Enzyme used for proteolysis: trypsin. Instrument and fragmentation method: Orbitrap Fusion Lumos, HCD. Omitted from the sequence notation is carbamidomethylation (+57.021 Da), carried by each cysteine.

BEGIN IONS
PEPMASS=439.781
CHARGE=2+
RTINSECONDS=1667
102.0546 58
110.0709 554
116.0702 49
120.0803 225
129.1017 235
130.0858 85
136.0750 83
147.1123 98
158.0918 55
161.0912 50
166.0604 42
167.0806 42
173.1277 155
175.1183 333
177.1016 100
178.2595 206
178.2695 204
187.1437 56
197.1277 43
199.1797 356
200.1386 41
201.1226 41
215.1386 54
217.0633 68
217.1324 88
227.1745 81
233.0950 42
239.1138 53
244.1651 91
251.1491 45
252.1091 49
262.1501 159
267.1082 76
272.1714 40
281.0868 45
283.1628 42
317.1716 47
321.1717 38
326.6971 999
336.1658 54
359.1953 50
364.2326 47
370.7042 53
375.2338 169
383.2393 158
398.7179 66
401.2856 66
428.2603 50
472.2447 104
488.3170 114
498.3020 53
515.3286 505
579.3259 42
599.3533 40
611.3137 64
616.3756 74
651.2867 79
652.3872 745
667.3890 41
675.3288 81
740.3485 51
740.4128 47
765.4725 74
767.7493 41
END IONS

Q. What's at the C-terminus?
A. That is arginine (R).

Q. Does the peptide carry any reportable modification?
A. None.

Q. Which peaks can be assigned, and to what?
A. 110.0709 -> immonium H, 158.0918 -> y1-NH3, 175.1183 -> y1, 199.1797 -> a2, 227.1745 -> b2, 251.1491 -> IH internal, 252.1091 -> HN internal, 326.6971 -> y5++, 364.2326 -> b3, 383.2393 -> y6++, 401.2856 -> y3, 498.3020 -> y4-NH3, 515.3286 -> y4, 652.3872 -> y5, 765.4725 -> y6

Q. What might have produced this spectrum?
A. IIHNLIR 95%

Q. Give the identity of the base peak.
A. m/z 326.6971, ion y5++, the last 5 residues (HNLIR), charge 2+.

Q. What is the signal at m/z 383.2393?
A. mz=383.2393; ion=y6++; description=the last 6 residues (IHNLIR), charge 2+

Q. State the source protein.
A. LanC-like protein 2 (LANCL2, A0A096NW13, Papio anubis), residues 69 to 75; the same sequence is also encoded elsewhere (other genes: 1).

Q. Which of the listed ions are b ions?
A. b2 and b3.